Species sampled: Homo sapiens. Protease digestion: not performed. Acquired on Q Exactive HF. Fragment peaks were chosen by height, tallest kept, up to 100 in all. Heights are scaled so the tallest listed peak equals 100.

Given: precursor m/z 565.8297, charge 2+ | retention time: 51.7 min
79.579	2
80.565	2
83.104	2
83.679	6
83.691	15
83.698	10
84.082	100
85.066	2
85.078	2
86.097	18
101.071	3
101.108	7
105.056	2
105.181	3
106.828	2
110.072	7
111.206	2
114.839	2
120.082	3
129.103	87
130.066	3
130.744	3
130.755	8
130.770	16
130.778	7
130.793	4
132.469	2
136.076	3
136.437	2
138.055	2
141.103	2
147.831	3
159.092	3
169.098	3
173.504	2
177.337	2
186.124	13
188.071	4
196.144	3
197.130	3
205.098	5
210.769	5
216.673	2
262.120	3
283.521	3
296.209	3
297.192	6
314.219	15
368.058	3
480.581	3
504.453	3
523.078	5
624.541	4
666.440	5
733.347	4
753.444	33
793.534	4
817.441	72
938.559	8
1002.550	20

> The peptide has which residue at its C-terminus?
Tryptophan, W.

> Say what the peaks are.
{"205.098": "y1 +W", "817.441": "y6", "1002.550": "y8 +GK", "186.124": "b2 +KG", "314.219": "b3 +K", "666.440": "b6 +PVR", "753.444": "y6-CH4SO", "938.559": "y8-CH4SO", "169.098": "b2-NH3", "296.209": "b3-H2O", "297.192": "b3-NH3", "101.108": "a1", "84.082": "imm K-NH3", "86.097": "imm L/I", "159.092": "imm W"}

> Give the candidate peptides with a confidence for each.
KGKPVRIM[Oxidation]W
Probability: 99%
Lower-ranked matches: none in contention